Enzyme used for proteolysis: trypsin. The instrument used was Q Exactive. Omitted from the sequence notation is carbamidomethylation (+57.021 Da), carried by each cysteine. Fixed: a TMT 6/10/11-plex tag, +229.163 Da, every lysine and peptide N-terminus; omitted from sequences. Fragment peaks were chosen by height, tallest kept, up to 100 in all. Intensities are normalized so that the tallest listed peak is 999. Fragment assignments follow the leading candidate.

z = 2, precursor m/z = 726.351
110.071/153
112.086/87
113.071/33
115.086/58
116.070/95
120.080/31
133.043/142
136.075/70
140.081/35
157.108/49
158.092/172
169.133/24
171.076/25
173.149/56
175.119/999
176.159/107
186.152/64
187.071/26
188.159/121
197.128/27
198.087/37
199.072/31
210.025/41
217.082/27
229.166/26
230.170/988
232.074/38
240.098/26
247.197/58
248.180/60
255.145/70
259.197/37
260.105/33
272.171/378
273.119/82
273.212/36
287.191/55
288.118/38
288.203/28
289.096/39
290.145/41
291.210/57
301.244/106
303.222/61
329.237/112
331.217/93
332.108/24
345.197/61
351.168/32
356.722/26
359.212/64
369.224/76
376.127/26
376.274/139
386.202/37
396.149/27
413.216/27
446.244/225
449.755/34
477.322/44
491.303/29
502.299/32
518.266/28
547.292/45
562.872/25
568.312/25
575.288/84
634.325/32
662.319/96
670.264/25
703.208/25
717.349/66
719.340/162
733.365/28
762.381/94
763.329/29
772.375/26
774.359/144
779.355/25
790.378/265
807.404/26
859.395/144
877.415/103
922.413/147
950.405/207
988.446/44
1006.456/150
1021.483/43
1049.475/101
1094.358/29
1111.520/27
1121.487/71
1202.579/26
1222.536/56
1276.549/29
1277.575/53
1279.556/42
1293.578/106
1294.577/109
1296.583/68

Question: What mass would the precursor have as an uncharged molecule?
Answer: With 1.00728 as the proton mass, (m/z − 1.00728) × 2 = 1450.687 Da.

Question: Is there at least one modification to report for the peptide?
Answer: No modifications to list.

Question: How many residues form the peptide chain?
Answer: It contains 11 residues.

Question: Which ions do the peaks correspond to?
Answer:
imm. R-NH3 112.09
imm. C(cam) 133.04
y1-H2O 157.11
y1-NH3 158.09
y1 175.12
whole tag 230.17
y2-NH3 273.12
int(GAC) 289.10
y2 290.15
a1 303.22
b1 331.22
int(DES) 332.11
int(SGAC) 376.13
y3-NH3 386.20
b2 446.24
y4 502.30
a3 547.29
b3 575.29
a4 634.33
b4 662.32
parent-H2O++ 717.35
b5 719.34
y6 733.37
a6 762.38
b6 790.38
y8 877.42
a7 922.41
b7 950.41
y9-H2O 988.45
y9 1006.46
a8 1021.48
b8 1049.48
y10 1121.49
b10 1277.58

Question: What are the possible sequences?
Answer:
1. TDESGACVIDR: 0.99

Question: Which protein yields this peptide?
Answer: BTB/POZ domain-containing protein KCTD18 (KCTD18, Q6PI47), residues 50 to 60.

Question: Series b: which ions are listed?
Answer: b1, b2, b3, b4, b5, b6, b7, b8 and b10.

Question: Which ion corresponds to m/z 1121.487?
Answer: The peak at m/z 1121.487 belongs to y10, i.e. the last 10 residues (DESGACVIDR), charge 1+.